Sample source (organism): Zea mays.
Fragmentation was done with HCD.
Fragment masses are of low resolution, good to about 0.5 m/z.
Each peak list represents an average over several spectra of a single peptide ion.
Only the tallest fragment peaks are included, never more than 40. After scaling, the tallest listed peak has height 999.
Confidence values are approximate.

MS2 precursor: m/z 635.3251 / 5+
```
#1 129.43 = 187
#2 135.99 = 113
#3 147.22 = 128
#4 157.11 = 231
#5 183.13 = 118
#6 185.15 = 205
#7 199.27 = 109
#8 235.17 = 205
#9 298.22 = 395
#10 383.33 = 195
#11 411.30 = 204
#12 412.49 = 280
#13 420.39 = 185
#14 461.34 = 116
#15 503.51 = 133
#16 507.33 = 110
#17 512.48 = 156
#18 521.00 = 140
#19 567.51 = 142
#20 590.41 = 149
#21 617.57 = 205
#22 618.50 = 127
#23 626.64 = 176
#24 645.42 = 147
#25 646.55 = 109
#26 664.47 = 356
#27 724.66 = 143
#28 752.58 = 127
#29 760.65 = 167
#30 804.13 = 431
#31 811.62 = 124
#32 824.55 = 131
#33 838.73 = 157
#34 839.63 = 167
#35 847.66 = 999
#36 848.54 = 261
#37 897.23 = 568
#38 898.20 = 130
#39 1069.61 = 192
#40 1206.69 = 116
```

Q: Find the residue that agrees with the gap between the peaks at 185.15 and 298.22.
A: The gap equals 113.07 and corresponds to leucine or isoleucine (L/I), which has a residue mass of 113.08.

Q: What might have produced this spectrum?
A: SPLLPHPPPSQTQVSSANQHYNKPFSWK - 0.99

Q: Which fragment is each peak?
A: 135.99 = Y immonium, 147.22 = y1, 157.11 = a2, 185.15 = b2, 298.22 = b3, 383.33 = a4, 411.30 = b4, 420.39 = b8++ or y3, 512.48 = b10++, 567.51 = y4 or b11-H2O++, 645.42 = b6, 664.47 = y5, 760.65 = y12++, 804.13 = y13++, 839.63 = b8, 847.66 = y14++, 897.23 = y15++, 1069.61 = y8, 1206.69 = y9

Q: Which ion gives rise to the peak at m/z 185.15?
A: It is b2 at m/z 185.15: the first 2 residues (SP), charge 1+.

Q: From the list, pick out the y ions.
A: y1, y5, y8, y9, y12, y13, y14 and y15.

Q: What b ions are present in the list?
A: b2, b3, b4, b6, b8 and b10.

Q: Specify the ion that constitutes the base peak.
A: m/z 847.66 is y14++: the last 14 residues (SSANQHYNKPFSWK), charge 2+.